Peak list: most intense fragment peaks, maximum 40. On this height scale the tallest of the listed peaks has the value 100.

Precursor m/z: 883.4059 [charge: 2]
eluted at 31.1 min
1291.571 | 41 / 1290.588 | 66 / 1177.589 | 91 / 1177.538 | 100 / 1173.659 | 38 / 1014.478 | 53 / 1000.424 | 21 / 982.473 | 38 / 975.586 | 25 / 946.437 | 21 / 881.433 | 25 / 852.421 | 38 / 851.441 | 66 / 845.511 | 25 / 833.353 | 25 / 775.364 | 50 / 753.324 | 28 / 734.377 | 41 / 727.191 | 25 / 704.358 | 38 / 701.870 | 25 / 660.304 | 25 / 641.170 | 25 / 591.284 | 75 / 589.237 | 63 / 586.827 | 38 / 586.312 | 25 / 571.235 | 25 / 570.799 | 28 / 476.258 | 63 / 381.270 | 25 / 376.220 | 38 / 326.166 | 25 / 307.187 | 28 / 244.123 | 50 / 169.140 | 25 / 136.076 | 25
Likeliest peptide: TDDKEYYFLDFGPR (confidence 0.99)
Formula: C82H112N18O26
Monoisotopic mass: 1764.7995 Da
Precursor error: -1.3 ppm
Cleavages seen: 7 of 13
Measured neutral mass: 1764.797 Da
Residues the ladder does not order: T1-D2, D3-E5, F11-R14
Matched peaks:
476.258 y4
591.284 y5
704.358 y6
851.441 y7
1014.478 y8
1177.589 y9
775.364 y12++
589.237 b5
1290.588 b10
571.235 b5-H2O
244.123 internal DK
136.076 imm(Y)
1291.571 b10 M+1

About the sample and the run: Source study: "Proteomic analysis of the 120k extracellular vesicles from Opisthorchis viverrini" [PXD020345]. Sample species: Opisthorchis viverrini. The study characterises the proteome of purified 120k extracellular vesicles secreted by adult Opisthorchis viverrini liver flukes. The vesicles were split by sequential extraction into surface peptides released by trypsin shaving, intravesicular cargo proteins and membrane proteins. Cargo and membrane proteins were each run on a gel and cut into five slices. Vesicles from adult fluke culture medium purified by ultracentrifugation and an iodixanol gradient; trypsin shaving, sonication cargo release, Triton/SDS membrane solubilisation; in-gel digestion (5 slices); Eksigent nanoLC C18, TripleTOF 6600, positive mode, information-dependent acquisition. Recorded for this sample: material: 120k extracellular vesicles from adult worm excretory/secretory products; medium: RPMI 1640 with 1% glucose; extract: intravesicular cargo proteins (sonication release); fraction: gel slice 1. Digestion protease: trypsin. Mass spectrometer: TripleTOF 6600.